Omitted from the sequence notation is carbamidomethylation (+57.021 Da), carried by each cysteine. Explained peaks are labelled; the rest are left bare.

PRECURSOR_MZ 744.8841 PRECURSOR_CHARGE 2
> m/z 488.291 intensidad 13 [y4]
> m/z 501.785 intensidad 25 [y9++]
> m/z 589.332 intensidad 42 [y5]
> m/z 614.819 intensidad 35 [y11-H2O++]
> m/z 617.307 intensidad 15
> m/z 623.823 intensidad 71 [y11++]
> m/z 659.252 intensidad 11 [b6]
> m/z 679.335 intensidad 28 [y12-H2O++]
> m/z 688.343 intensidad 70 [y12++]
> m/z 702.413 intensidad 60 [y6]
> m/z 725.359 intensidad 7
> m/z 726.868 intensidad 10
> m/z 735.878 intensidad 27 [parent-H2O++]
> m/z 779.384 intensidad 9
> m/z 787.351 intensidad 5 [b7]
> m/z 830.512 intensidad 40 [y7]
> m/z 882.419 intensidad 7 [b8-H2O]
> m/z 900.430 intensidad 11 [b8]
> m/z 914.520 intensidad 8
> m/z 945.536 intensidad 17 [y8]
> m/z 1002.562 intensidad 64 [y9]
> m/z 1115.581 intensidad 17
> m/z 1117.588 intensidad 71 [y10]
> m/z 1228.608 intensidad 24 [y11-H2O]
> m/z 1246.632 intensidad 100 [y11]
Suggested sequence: LEEDGDKLTEALR [0.99]
Modified residues: none
Elemental formula: C62H105N17O25
Cleavages seen: 9 of 12
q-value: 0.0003
Measured neutral mass: 1487.754 Da

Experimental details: Species sampled: Arabidopsis thaliana. Experimental condition: material: rosette leaf, StrepTactin affinity eluate. Proteins were proteolysed with trypsin. The mass spectrometer used for acquisition was Q Exactive.